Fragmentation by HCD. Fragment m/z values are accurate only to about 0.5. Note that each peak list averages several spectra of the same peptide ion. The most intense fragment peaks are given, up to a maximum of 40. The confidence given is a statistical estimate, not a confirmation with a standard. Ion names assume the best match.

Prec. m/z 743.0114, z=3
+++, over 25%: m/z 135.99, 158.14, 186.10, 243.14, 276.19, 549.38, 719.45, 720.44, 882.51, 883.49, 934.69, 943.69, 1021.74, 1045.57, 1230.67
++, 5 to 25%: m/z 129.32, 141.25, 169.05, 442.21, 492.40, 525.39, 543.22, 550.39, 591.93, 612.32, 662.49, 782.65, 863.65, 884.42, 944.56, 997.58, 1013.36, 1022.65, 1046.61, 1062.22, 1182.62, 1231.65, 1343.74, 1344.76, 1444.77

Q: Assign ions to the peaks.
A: y2 +TR 276.19 | y4 +SE 492.40 | y5 +G 549.38 | y6 +L 662.49 | y7 +G 719.45 | y8 +Y 882.51 | y9 +Y 1045.57 | y11 +GQ 1230.67 | y12 +L 1343.74 | y13 +T 1444.77 | y16 2+ +SGH 863.65 | y17 2+ +C[Carbamidomethyl] 943.69 | y19 2+ +GV 1021.74 | b2 +NA 186.10 | b3 +G 243.14 | b10 997.58 | b12 +GQ 1182.62 | b12 2+ 591.93 | y14-H2O 2+ 782.65 | y17-H2O 2+ 934.69 | b2-NH3 169.05 | a2 158.14 | Imm-Y 135.99 | y5 isotope 550.39 | y7 isotope 720.44 | y8 isotope 883.49 | y9 isotope 1046.61 | y11 isotope 1231.65 | y12 isotope 1344.76

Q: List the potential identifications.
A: NAGVC[Carbamidomethyl]SGHTLGQYYGLGSETR (firm, 99%)